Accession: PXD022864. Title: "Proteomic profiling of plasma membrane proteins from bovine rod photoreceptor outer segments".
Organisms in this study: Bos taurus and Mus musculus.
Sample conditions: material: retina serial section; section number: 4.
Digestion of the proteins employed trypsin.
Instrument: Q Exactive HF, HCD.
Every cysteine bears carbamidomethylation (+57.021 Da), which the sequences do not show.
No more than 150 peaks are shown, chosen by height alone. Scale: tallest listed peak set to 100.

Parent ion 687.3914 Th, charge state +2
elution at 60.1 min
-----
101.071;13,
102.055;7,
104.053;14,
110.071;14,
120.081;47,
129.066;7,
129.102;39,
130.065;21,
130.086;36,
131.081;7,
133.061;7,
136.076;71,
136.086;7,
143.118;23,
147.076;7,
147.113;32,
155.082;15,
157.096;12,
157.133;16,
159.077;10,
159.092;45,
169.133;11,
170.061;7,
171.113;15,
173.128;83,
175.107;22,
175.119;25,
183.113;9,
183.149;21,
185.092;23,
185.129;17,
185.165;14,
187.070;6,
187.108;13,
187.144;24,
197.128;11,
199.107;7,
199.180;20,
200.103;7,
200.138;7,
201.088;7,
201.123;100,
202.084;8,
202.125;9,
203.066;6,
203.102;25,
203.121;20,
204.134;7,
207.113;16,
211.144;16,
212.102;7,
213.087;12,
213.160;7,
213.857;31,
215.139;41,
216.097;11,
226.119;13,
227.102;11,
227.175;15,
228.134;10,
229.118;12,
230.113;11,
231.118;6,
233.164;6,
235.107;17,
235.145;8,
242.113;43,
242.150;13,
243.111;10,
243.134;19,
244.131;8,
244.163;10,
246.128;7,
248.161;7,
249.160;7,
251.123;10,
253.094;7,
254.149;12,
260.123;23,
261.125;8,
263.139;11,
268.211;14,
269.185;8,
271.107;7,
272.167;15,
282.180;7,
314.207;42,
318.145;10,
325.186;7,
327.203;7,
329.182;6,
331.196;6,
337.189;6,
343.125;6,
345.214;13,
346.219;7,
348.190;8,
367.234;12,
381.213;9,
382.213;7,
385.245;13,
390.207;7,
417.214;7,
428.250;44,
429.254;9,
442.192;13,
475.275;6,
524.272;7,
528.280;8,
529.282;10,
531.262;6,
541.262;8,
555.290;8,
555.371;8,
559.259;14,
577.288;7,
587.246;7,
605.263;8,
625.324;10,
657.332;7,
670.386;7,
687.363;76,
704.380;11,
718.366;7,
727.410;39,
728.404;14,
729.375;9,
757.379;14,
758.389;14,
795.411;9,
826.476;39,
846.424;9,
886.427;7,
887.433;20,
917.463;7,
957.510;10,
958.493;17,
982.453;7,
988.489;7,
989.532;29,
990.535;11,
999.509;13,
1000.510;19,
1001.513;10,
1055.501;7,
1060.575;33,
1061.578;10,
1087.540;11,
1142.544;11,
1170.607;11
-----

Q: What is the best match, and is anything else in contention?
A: SLIAYVGDSTVLK[Label:13C(6)15N(2)] (confidence 0.99)

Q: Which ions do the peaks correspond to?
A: 136.08 = Imm-Y, 173.13 = a2+, 183.11 = b2-H2O+, 201.12 = b2+, 202.13 = b2+ iso1, 268.21 = y2+, 314.21 = b3+, 348.19 = internal IAY, 367.23 = b4-H2O+, 385.25 = b4+, 670.39 = y6+, 727.41 = y7+, 826.48 = y8+, 989.53 = y9+, 990.54 = y9+ iso1, 1060.58 = y10+, 1061.58 = y10+ iso1

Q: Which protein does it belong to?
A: Embigin (Emb, P21995, Mus musculus), residues 169 to 181.

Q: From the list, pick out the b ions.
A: b2, b3 and b4.

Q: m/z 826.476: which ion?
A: m/z: 826.476 | Ion: y8+ | Description: the last 8 residues (VGDSTVLK), charge 1+